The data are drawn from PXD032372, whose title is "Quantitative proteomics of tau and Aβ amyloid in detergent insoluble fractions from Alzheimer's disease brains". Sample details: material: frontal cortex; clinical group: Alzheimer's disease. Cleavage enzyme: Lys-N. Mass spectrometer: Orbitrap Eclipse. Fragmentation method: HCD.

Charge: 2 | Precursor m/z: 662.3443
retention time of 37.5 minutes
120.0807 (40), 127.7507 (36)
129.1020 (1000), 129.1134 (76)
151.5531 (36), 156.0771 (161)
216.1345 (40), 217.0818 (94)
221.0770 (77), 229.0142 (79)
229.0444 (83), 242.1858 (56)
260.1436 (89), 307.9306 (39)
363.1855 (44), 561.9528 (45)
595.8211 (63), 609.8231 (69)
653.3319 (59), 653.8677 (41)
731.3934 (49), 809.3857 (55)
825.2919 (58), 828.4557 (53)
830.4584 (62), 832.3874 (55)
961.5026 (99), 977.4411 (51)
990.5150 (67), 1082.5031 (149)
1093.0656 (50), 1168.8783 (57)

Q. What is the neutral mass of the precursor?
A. 1322.674 Da; that is (m/z − 1.00728) times 2.

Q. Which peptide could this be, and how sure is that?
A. KISSVSEVMKES - 99%

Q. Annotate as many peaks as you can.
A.
y2-H2O	217.0818
b2	242.1858
y3	363.1855
b11++	609.8231
b7	731.3934
b8	830.4584
b9	961.5026
y10	1082.5031

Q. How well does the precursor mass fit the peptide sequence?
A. The theoretical value, m/z 662.3449, yields a relative error of -0.8 ppm.

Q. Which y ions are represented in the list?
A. y3 and y10.